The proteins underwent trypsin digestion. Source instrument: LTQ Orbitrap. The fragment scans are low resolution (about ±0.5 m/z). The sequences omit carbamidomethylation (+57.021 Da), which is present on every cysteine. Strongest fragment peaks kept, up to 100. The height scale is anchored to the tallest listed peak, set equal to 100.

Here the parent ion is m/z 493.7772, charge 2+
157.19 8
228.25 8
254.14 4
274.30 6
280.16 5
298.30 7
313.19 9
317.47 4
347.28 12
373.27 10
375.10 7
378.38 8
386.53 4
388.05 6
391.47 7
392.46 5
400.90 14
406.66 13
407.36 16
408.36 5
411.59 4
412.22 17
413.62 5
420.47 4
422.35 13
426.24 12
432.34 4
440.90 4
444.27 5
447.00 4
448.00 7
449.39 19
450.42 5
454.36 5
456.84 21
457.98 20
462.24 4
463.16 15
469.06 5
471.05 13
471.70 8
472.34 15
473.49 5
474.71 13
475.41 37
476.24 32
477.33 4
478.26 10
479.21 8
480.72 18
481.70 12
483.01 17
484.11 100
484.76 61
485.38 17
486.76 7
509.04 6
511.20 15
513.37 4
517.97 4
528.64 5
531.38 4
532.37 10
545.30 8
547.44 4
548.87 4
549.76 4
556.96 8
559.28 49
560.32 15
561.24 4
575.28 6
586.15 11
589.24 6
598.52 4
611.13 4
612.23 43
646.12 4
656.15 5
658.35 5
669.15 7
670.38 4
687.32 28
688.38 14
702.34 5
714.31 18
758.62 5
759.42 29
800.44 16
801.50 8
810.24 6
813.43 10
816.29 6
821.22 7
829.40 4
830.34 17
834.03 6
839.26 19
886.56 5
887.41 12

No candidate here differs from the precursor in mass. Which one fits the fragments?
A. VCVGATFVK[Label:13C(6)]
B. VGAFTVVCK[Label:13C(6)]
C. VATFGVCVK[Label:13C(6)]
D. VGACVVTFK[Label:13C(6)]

VGAFTVVCK[Label:13C(6)], option B.

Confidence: almost certain
Fragment annotation: 484.76 [p-H2O^2]; 612.23 [y5]; 759.42 [y6]; 412.22 [y3]; 830.34 [y7]; 511.20 [y4]; 887.41 [y8]; 813.43 [y7-NH3]; 313.19 [y2]; 157.19 [b2]; 375.10 [b4]; 816.29 [b8-H2O]; 575.28 [b6]